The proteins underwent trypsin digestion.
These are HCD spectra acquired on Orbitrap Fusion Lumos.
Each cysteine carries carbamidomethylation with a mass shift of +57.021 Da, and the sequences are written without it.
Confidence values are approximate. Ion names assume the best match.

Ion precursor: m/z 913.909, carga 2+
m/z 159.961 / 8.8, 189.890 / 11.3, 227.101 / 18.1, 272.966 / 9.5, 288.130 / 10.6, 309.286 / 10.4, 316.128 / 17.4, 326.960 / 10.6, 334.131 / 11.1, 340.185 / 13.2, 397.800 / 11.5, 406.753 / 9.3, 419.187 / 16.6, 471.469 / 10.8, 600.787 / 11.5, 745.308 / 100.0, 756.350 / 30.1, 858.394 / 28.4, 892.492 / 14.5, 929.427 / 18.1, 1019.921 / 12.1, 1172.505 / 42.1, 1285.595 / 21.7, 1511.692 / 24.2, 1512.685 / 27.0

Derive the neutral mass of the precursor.
1825.803 Da, the result of (m/z minus 1.00728) times 2.

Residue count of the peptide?
The peptide has 15 residues.

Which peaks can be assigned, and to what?
419.187: y3; 745.308: y6; 858.394: y7; 929.427: y8; 1172.505: y10; 1285.595: y11; 1511.692: y13; 756.350: y13 2+; 316.128: b2; 288.130: a2; 227.101: internal EP; 340.185: internal PEL; 1512.685: y13 13C

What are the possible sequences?
WEPELNEAIPNDERD
Probability: 0.99

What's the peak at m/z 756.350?
At m/z 756.350: y13 2+, corresponding to the last 13 residues (PELNEAIPNDERD), charge 2+.

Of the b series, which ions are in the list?
b2.

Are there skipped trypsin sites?
1: after R14.

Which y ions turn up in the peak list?
y3, y6, y7, y8, y10, y11 and y13.